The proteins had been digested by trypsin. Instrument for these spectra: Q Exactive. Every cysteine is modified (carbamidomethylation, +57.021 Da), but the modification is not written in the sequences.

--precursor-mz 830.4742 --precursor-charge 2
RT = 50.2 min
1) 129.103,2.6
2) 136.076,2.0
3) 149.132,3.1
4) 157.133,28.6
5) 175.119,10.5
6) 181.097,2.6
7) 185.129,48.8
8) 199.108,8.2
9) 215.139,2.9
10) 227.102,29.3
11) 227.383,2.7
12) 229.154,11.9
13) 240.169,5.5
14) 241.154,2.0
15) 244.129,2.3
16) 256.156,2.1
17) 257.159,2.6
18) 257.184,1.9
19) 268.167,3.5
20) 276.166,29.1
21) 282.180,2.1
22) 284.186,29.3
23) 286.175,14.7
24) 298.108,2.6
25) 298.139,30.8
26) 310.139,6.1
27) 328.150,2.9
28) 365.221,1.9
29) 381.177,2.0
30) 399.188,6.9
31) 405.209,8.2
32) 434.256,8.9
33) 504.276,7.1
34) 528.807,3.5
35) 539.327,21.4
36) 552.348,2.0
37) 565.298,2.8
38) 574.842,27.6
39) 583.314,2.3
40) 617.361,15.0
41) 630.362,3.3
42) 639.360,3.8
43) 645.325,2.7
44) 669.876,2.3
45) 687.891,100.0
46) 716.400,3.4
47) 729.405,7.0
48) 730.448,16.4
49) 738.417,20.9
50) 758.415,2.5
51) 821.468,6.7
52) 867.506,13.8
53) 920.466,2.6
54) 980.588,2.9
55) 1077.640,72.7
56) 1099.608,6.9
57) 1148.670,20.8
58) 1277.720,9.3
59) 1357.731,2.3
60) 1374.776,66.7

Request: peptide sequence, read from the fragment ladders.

The precursor, m/z 830.4742 with charge state 2+, has neutral mass 1658.934 Da.

Here is the y series, read from the C-terminus and starting from water plus a proton (19.018):
y1 175.119: +156.101 = R
y2 276.166: +101.047 = T
y3 405.209: +129.043 = E
y4 504.276: +99.067 = V
y5 617.361: +113.085 = L/I
y6 730.448: +113.087 = L/I
y7 867.506: +137.058 = H
y8 980.588: +113.082 = L/I
y9 1077.640: +97.052 = P
y10 1148.670: +71.030 = A
y11 1277.720: +129.050 = E
y12 1374.776: +97.056 = P
Taking the last y ion from MH+ leaves 285.17 = a gap that could be V + W

b ions: N-terminus first, starting mass one proton (1.007):
b2 185.129: +184.122 = a gap that could be A + L/I
b3 286.175: +101.046 = T
b? 583.314: +297.139 = a stretch that the mass alone does not identify

Putting the steps together: <gap 184.122>TPEAPLHLLVETR. This is not a full sequence. L stands for leucine or isoleucine, which have the same mass.

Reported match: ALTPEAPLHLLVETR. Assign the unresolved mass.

184.122 = AL (calculated 184.121)
The peptide's calculated mass is 1658.936 Da.

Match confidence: secure, 99%
Fragment assignments: {"y_1": 175.119, "y_2": 276.166, "y_3": 405.209, "y_4": 504.276, "y_5": 617.361, "y_6": 730.448, "y_7": 867.506, "y_7++": 434.256, "y_8": 980.588, "y_9": 1077.640, "y_9++": 539.327, "y_10": 1148.670, "y_10++": 574.842, "y_11": 1277.720, "y_11++": 639.360, "y_12": 1374.776, "y_12++": 687.891, "y_13++": 738.417, "b_2": 185.129, "b_3": 286.175, "b_6": 583.314, "y_11-H2O++": 630.362, "y_13-H2O++": 729.405, "b_3-H2O": 268.167, "b_4-H2O": 365.221, "b_6-H2O": 565.298, "a_2": 157.133, "precursor-H2O++": 821.468, "int TP-H2O": 181.097, "int TP": 199.108, "int LT": 215.139, "int PE": 227.102, "int APL": 282.180, "int PEA": 298.139, "int TPE-H2O": 310.139, "int TPE": 328.150, "int TPEA": 399.188}